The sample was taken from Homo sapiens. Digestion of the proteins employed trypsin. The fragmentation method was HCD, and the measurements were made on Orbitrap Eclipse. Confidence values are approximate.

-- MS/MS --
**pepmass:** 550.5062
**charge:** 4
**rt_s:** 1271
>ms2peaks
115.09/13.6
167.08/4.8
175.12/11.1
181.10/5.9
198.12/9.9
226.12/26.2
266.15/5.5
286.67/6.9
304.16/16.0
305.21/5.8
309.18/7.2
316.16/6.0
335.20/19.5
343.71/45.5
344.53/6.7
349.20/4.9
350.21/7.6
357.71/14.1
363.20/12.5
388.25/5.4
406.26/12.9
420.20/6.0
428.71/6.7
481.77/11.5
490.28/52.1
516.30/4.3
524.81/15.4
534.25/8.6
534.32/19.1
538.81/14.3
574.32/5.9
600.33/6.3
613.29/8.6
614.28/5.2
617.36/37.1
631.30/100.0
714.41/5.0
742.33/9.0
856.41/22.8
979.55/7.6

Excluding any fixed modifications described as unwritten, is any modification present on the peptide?
The answer is yes: a TMTpro tag on the N-terminus, phosphorylation on T3 and phosphorylation on S7.

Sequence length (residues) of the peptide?
16 residues.

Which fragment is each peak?
y1 175.12
y2 304.16
y4 534.25
y5 631.30
y5++ 316.16
y7 856.41
y7++ 428.71
b1 406.26
b2 534.32
y5-H2O 613.29
y5-NH3 614.28
y6-NH3 742.33
y7-NH3++ 420.20
b3-H3PO4 617.36
b4-H3PO4 714.41
int PQ-CO 198.12
int PQ 226.12
int PAP 266.15
tag ion 305.21

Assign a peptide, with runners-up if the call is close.
[+304.2071]-TQT[+79.9663]PPVS[+79.9663]PAPQPTEER
Chance of being right: 99%

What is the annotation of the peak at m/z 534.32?
The peak at m/z 534.32 belongs to b2, i.e. the first 2 residues (TQ), charge 1+.

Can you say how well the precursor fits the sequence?
The calculated m/z equals 550.5068; accordingly, the error equals -1.2 ppm.

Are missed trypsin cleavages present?
It has none.

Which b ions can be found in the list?
b1 and b2.